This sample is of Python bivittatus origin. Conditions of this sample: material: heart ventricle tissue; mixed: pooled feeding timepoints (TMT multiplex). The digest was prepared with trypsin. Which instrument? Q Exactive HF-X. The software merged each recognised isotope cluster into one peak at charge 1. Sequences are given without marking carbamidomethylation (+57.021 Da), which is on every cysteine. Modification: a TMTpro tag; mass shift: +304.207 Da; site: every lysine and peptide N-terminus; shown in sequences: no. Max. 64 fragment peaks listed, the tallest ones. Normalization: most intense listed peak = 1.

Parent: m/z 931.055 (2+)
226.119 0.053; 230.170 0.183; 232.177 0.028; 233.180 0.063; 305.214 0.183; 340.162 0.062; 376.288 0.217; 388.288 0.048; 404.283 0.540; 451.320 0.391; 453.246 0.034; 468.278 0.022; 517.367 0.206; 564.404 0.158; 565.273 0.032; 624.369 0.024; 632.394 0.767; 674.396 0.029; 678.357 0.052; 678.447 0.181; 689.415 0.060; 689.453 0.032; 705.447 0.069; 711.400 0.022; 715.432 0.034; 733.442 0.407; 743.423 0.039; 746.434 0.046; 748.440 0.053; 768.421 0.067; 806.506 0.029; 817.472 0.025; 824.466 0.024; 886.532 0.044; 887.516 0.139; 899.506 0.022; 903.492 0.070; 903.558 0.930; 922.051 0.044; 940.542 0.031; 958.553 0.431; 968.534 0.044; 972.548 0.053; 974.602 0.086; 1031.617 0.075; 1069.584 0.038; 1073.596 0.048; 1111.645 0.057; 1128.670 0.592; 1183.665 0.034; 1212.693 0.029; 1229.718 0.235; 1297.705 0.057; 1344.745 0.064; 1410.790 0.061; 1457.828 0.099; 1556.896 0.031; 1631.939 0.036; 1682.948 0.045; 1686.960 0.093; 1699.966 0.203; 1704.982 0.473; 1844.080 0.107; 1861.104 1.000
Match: VLDTPGAPQNLK
Certainty: confident, 99%
Alternative assignments: none
Explained intensity: 78%
Backbone bonds with an ion: 11 of 11
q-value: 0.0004
Organism: Python bivittatus
Order not shown by the fragments: none
Ion assignments:
y1 451.32
y2 564.40
y3 678.45
y4 806.51
y5 903.56
y6 974.60
y7 1031.62
y8 1128.67
y9 1229.72
y10 1344.75
y11 1457.83
b1 404.28
b2 517.37
b3 632.39
b4 733.44
b6 887.52
b7 958.55
b9 1183.67
b10 1297.71
b11 1410.79
y5-NH3 886.53
y8-NH3 1111.65
y9-NH3 1212.69
b4-H2O 715.43
b7-H2O 940.54
a1 376.29
a4 705.45
parent-H2O^2+ 922.05
parent 1861.10
int. PQ 226.12
int. PQN 340.16
int. PQNL 453.25
int. PGAPQN 565.27
intact tag 305.21